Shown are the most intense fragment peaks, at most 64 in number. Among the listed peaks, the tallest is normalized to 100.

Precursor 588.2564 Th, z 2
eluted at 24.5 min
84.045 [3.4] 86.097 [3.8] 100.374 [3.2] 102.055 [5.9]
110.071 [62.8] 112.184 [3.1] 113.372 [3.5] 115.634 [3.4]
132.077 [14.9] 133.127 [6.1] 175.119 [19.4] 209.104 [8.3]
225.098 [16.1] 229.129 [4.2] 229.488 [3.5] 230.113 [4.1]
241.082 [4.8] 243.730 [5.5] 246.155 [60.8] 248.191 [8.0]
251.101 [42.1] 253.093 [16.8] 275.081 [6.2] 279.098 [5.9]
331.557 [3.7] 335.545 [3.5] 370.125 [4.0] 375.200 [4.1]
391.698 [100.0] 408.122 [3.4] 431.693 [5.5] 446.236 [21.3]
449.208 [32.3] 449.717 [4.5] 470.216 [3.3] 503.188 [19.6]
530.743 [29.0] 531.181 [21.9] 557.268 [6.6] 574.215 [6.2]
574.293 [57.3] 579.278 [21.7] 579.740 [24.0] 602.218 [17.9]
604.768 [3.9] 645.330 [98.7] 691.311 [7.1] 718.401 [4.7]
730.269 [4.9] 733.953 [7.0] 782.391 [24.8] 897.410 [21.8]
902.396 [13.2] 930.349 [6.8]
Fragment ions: y1 +R 175.12; y2 +A 246.16; y3 +E 375.20; y4 +A 446.24; y5 +Q 574.29; y6 +A 645.33; y7 +H 782.39; y7^2+ 391.70; y8 +D 897.41; y8^2+ 449.21; y9^2+ +Y 530.74; b2 +DY 279.10; b4 +DH 531.18; b5 +A 602.22; b6 +Q 730.27; b8 +AE 930.35; y2-17 229.13; y5-17 557.27; a2 251.10; a4 503.19; precursor-17^2+ 579.74; internal-HA 209.10; internal-DH-28 225.10; internal-DH 253.09; E-18 immonium 84.05; E immonium 102.06; H immonium 110.07
Putative IDs:
- DYDHAQAEAR, probability 99%
Chemical formula: C48H70N16O19
Share of listed intensity explained: 82%
Protein's organism: Homo sapiens
Observed mass: 1174.498 Da
Residues whose order the peaks leave open: none

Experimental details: The biological source of the sample is Homo sapiens. Recorded for this sample: strain: HCA2-hTert; material: primary fibroblasts; genotype: wild type; treatment: heavy SILAC labeling (13C6 Arg, 13C6 Lys); time: 4 days of labeling; medium: SILAC MEM with 15% dialyzed FBS; setting: confluent quiescent culture; fraction: 2. Fragmentation | HCD.